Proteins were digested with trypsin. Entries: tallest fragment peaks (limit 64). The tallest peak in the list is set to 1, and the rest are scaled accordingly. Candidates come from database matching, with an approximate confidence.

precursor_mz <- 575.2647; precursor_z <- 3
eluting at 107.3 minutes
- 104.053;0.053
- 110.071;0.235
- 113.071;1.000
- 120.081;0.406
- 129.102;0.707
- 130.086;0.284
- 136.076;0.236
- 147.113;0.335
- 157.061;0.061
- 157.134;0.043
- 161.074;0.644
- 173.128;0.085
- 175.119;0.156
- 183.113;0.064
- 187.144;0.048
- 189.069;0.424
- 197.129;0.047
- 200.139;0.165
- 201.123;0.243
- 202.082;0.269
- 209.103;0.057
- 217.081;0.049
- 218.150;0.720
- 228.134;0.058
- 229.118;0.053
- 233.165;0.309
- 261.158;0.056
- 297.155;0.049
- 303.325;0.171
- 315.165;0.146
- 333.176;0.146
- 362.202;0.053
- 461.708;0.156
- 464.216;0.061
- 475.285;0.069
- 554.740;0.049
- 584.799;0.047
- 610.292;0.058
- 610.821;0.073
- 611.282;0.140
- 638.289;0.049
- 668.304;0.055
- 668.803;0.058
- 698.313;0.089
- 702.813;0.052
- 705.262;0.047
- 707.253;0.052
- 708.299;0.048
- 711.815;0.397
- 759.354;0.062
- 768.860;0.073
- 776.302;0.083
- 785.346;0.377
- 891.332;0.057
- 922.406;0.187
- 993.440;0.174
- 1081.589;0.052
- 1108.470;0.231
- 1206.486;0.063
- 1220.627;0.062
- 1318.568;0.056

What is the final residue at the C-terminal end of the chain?
K (lysine).

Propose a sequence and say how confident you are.
GMLSNLDAHSSFMDAK
How sure: 99%

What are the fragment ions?
104.05: Imm-M
110.07: Imm-H
120.08: Imm-F
129.10: y1-H2O
130.09: y1-NH3
147.11: y1
161.07: a2
189.07: b2
200.14: y2-H2O
201.12: y2-NH3
202.08: internal SN
209.10: internal AH
218.15: y2
228.13: internal NL
229.12: internal LD
315.17: y3-H2O
333.18: y3
461.71: y8 2+
464.22: y4
554.74: y10 2+
611.28: y5
668.30: y12 2+
668.80: y12 2+ 13C
698.31: y6
702.81: y13-H2O 2+
711.82: y13 2+
759.35: y14-H2O 2+
785.35: y7
922.41: y8
993.44: y9
1108.47: y10
1318.57: y12-NH3

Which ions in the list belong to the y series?
y1, y2, y3, y4, y5, y6, y7, y8, y9, y10, y12 and y13.

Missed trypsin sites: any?
No missed cleavages.